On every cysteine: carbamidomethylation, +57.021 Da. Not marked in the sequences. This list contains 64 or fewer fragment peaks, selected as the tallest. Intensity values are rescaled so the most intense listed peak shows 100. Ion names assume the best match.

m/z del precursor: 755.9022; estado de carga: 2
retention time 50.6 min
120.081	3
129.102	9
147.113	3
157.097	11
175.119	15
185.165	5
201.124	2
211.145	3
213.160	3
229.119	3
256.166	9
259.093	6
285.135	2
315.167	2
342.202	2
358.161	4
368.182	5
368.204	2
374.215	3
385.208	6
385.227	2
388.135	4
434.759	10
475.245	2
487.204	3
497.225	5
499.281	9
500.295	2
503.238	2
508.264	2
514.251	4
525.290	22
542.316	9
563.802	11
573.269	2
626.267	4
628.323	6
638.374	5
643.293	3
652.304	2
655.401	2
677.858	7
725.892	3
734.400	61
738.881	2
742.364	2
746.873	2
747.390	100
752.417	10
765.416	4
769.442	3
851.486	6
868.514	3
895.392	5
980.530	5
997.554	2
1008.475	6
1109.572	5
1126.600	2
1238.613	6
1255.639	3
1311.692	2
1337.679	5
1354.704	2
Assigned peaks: a1+ at 129.102, b1+ at 157.097, y1+ at 175.119, int VE-CO at 201.124, int IP at 211.145, int VE at 229.119, b2+ at 256.166, int EE at 259.093, int VEE at 358.161, int PNR at 368.204, b3+ at 385.208, y6++ at 385.227, int EEE at 388.135, y7++ at 434.759, int VEEE at 487.204, y8++ at 499.281, b4+ at 514.251, y4-NH3+ at 525.290, y4+ at 542.316, y9++ at 563.802, y10++ at 628.323, y5-NH3+ at 638.374, b5+ at 643.293, y5+ at 655.401, y11++ at 677.858, b6+ at 742.364, precursor-NH3++ at 747.390, y6-NH3+ at 752.417, y6+ at 769.442, y7-NH3+ at 851.486, y7+ at 868.514, y8-NH3+ at 980.530, y8+ at 997.554, y9-NH3+ at 1109.572, y9+ at 1126.600, y10-NH3+ at 1238.613, y10+ at 1255.639, y11-NH3+ at 1337.679, y11+ at 1354.704
Call: (carb)-LVEEEVNIPNRR (confidence 99%)
Mods: carbamylation on the N-terminus
Elemental formula: C63H107N21O22
Mass error: -0.1 ppm
Intensity explained: 71%
Backbone bonds with an ion: 9 of 11
Protein match: Methionine adenosyltransferase 2 subunit beta (MAT2B, Q9NZL9)
Protein positions: 19-30
Order taken from the database: P9-R11

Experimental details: Species: Homo sapiens. Sample conditions: clinical group: histologically normal; time: adult; material: CD4+ T cells; extract: basic reversed-phase peptide fractionation; method: basic reversed-phase fractionation, LTQ Orbitrap Elite; fraction: 20. Proteins were digested with trypsin. How were the ions fragmented? By HCD.